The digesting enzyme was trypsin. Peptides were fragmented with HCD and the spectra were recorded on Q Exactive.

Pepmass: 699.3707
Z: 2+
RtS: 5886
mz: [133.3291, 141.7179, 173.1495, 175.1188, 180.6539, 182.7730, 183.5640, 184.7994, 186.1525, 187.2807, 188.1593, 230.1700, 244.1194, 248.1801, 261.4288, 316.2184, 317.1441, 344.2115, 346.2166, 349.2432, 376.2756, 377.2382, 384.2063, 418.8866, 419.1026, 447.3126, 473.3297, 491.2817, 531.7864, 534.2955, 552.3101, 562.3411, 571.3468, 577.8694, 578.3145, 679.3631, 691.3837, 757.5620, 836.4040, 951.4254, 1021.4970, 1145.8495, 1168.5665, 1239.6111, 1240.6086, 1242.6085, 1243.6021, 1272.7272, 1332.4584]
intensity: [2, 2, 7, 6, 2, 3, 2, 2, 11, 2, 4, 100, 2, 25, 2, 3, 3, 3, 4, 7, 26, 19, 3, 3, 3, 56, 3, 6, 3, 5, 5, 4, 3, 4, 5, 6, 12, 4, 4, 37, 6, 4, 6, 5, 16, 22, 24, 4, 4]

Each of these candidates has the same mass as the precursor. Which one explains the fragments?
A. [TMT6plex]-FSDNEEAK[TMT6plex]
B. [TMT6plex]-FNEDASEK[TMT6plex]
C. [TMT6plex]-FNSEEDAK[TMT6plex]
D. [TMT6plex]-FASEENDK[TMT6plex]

C

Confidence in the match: very high
Identified fragments: [(230.1700, "tag ion"), (349.2432, "a1+"), (376.2756, "y1+"), (377.2382, "b1+"), (447.3126, "y2+"), (491.2817, "b2+"), (562.3411, "y3+"), (578.3145, "b3+"), (691.3837, "y4+"), (836.4040, "b5+"), (951.4254, "b6+"), (1021.4970, "y7+")]